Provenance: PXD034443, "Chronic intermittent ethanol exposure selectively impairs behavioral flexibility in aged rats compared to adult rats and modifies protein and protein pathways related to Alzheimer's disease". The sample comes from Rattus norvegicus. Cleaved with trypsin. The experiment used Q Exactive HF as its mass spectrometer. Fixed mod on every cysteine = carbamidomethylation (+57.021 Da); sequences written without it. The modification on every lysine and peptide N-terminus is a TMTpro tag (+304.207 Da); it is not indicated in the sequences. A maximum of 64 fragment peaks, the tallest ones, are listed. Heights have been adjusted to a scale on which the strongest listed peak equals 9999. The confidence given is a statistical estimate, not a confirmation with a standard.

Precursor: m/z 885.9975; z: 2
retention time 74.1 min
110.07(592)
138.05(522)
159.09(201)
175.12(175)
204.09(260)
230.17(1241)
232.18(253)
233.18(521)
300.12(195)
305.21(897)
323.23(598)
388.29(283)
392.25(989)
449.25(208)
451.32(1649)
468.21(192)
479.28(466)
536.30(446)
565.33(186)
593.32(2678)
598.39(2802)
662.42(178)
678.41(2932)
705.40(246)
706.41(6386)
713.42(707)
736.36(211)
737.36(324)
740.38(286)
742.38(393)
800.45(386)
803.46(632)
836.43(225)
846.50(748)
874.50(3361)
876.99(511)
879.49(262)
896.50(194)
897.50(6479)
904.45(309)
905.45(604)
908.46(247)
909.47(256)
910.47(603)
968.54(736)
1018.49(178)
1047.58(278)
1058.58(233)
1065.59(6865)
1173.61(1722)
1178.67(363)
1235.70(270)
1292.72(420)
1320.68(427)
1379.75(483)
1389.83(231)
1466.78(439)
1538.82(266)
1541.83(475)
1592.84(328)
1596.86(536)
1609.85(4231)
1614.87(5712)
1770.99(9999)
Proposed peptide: SSGGLPAPSDFK, probability 99%
Mods: only the fixed ones; Chemical formula: C67[13C]14H129N15[15N]4O24; Precursor error: -0.3 ppm; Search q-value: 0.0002; Protein: dipeptidyl-peptidase IV (Dpp8, A6J5D8); Location: 488-499; Organism: Rattus norvegicus
Fragment matches: internal PSD = 300.12, whole tag = 305.21, b1 = 392.25, y1 = 451.32, internal PAPSD = 468.21, b2 = 479.28, b3 = 536.30, a4 = 565.33, b4 = 593.32, y2 = 598.39, a5 = 678.41, b5 = 706.41, y3 = 713.42, y4 = 800.45, b6 = 803.46, a7 = 846.50, b7 = 874.50, p-H2O^2 = 876.99, y5-H2O = 879.49, y5 = 897.50, y6 = 968.54, y7-H2O = 1047.58, b9 = 1058.58, y7 = 1065.59, b10 = 1173.61, y8 = 1178.67, y9 = 1235.70, y10 = 1292.72, b11 = 1320.68, y11 = 1379.75, p = 1770.99